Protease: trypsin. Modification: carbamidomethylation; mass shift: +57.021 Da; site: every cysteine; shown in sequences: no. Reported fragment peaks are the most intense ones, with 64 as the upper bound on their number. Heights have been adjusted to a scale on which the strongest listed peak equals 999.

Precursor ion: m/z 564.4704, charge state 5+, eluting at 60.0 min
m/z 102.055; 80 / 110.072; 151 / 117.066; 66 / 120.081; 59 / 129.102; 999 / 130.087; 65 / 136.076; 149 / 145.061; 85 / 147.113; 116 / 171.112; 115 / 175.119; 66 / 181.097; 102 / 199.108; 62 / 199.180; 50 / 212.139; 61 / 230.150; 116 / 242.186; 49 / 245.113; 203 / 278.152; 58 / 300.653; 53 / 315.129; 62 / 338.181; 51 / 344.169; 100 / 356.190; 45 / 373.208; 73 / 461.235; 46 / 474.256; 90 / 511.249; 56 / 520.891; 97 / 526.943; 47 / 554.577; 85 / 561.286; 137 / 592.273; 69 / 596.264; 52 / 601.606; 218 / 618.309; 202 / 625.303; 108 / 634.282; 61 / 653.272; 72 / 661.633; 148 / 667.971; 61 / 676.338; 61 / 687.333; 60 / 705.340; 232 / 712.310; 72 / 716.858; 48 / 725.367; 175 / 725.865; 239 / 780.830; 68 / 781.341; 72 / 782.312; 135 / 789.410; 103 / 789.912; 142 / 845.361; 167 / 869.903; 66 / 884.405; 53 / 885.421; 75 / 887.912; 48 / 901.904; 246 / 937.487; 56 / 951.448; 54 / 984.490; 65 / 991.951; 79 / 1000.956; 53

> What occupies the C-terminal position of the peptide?
Glutamate (E).

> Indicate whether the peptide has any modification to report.
Yes. The peptide carries the following: oxidation on M4.

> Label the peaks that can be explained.
102.055 = Imm-E, 110.072 = Imm-H, 136.076 = Imm-Y, 245.113 = y2, 300.653 = y6-H2O(2+), 344.169 = y7-H2O(2+), 373.208 = y3, 474.256 = y4, 520.891 = b13(3+), 561.286 = y5, 601.606 = b15(3+), 618.309 = y6, 653.272 = b5, 687.333 = y7-H2O, 705.340 = y7, 712.310 = b12(2+), 782.312 = b6, 845.361 = b14(2+), 901.904 = b15(2+), 991.951 = b17-H2O(2+), 1000.956 = b17(2+)

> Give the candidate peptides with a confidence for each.
YRDM[+15.9949]AEPAKETDHEIPTISGSTKPE
Posterior probability: 99%

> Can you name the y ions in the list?
y2, y3, y4, y5, y6 and y7.

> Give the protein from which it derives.
Sodium- and chloride-dependent neutral and basic amino acid transporter B(0+) (Slc6a14, Q9JMA9), residues 614 to 638.